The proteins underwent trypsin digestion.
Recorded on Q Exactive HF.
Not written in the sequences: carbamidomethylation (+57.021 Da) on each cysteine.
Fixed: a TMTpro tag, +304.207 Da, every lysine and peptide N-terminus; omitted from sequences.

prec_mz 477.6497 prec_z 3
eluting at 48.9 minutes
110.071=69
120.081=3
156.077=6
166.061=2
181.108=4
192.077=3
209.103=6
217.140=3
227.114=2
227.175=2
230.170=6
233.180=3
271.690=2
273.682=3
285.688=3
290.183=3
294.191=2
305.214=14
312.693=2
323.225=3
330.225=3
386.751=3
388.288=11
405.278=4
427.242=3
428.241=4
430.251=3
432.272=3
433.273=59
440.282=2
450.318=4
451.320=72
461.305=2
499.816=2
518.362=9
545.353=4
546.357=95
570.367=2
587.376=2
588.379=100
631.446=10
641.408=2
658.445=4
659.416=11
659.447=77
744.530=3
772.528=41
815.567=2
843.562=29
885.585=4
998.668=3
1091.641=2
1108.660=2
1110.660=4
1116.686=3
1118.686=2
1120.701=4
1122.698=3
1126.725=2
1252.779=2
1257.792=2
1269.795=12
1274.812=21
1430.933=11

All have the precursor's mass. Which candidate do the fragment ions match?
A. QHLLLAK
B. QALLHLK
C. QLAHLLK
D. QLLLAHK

D (QLLLAHK).

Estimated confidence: 99%
Assigned peaks:
* 451.320 = y1
* 588.379 = y2
* 659.416 = y3
* 386.751 = y4^2
* 885.585 = y5
* 998.668 = y6
* 433.273 = b1
* 546.357 = b2
* 659.447 = b3
* 772.528 = b4
* 843.562 = b5
* 570.367 = y2-H2O
* 641.408 = y3-H2O
* 405.278 = a1
* 518.362 = a2
* 631.446 = a3
* 744.530 = a4
* 815.567 = a5
* 1430.933 = p
* 181.108 = AH-CO internal
* 209.103 = AH internal
* 227.175 = LL internal
* 110.071 = immonium H
* 305.214 = intact tag